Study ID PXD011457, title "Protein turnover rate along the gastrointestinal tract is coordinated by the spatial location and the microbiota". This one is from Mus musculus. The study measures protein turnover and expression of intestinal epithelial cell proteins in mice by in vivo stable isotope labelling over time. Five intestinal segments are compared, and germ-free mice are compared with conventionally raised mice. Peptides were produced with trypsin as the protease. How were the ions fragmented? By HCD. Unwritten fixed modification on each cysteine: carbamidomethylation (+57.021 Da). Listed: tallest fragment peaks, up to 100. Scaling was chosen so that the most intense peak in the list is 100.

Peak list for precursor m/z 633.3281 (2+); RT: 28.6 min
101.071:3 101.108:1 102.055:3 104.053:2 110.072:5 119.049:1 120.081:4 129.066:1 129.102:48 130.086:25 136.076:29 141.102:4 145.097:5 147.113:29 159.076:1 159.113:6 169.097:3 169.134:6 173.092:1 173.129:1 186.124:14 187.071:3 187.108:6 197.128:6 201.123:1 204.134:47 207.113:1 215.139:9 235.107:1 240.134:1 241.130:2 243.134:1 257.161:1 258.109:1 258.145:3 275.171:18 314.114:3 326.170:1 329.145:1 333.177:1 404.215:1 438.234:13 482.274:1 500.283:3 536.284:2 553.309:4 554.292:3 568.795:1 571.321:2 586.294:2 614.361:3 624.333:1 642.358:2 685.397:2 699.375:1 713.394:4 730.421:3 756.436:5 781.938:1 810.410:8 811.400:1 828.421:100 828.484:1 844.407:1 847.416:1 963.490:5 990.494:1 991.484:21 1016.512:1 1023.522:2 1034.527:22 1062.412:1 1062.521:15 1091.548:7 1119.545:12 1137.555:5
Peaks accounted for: 147.113 (y1+ +K), 204.134 (y2+ +G), 275.171 (y3+ +A), 438.234 (y4+ +Y), 1023.522 (y10+), 243.134 (b2+ +EL), 500.283 (b4+ +TR), 571.321 (b5+ +A), 642.358 (b6+ +A), 713.394 (b7+ +A), 828.421 (b8+ +D), 991.484 (b9+ +Y), 1062.521 (b10+ +A), 1119.545 (b11+ +G), 129.102 (y1-H2O+), 130.086 (y1-NH3+), 186.124 (y2-H2O+), 187.108 (y2-NH3+), 257.161 (y3-H2O+), 258.145 (y3-NH3+), 326.170 (b3-H2O+), 482.274 (b4-H2O+), 553.309 (b5-H2O+), 554.292 (b5-NH3+), 810.410 (b8-H2O+), 811.400 (b8-NH3+), 102.055 (a1+), 215.139 (a2+), 614.361 (a6+), 685.397 (a7+), 963.490 (a9+), 1034.527 (a10+), 1091.548 (a11+), 101.071 (AG-CO internal), 129.066 (AG internal), 159.076 (AD-CO internal), 187.071 (AD internal), 207.113 (YA-CO internal), 235.107 (YA internal), 258.109 (AAD internal), 329.145 (AAAD internal), 101.108 (imm. K), 136.076 (imm. Y)
Peptide matches:
1. ELTRAAADYAGK (confidence 99%)
Modifications: none | Theoretical neutral mass: 1264.6412 Da | Bond coverage: 9 of 11 | Precursor neutral mass: 1264.642 Da